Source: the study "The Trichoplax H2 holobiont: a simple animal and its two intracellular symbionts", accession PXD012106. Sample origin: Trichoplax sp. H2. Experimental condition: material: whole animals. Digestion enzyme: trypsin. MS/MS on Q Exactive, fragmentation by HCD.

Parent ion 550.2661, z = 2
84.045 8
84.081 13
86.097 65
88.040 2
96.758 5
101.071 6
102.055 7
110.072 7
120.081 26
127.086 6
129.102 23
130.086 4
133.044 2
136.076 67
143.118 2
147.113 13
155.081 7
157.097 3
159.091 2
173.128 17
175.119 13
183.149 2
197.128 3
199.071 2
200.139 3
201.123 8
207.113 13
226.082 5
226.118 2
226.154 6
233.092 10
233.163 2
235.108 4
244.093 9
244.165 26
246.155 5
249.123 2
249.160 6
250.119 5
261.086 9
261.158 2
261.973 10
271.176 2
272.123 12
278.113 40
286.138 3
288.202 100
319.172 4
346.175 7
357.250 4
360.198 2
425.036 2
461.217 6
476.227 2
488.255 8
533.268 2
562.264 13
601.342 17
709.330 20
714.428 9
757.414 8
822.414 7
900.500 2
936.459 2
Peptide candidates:
1) YNIFTGC(cam)PK (firm, 99%)
Modified residues: carbamidomethylation on C7
Monoisotopic mass: 1098.5168 Da
Matched intensity: 50%
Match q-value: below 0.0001
From protein: T-complex protein 1 subunit eta (TRIADDRAFT_51102, B3SBX6)
Location: 362-370
Neutral mass: 1098.518 Da
Order not shown by the fragments: G6-C7
What each peak is: 147.113 (y1); 244.165 (y2); 461.217 (y4); 562.264 (y5); 709.330 (y6); 822.414 (y7); 936.459 (y8); 278.113 (b2); 129.102 (y1-H2O); 130.086 (y1-NH3); 226.154 (y2-H2O); 261.086 (b2-NH3); 250.119 (a2); 233.163 (int. IF-CO); 249.123 (int. FT); 261.158 (int. IF); 84.081 (K-NH3 immonium); 86.097 (L/I immonium); 120.081 (F immonium); 133.044 (C(cam) immonium); 136.076 (Y immonium)